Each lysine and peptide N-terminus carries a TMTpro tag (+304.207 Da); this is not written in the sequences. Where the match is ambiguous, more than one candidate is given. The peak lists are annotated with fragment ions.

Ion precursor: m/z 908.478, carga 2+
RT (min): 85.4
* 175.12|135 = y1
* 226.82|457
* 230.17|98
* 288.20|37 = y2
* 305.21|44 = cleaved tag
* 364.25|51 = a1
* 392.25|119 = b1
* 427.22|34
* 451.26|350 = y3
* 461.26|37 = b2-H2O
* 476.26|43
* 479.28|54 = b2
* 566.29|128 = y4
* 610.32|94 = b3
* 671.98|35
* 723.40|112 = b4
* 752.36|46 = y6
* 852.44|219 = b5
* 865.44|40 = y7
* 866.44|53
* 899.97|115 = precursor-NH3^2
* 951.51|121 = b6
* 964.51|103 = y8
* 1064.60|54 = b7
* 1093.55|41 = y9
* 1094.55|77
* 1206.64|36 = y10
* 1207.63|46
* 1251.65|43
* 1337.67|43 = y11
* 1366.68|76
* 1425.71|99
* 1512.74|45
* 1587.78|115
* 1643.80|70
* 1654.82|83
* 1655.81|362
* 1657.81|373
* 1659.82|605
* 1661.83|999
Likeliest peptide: SSMLEVLGEDYIR, 0.99
Chemical formula: C73[13C]7H131N17[15N]2O26S; Calculated mass: 1814.9409 Da; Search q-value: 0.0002; Order not shown by the fragments: G8-E9

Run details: Protease: trypsin. Analysis was carried out on Orbitrap Fusion Lumos.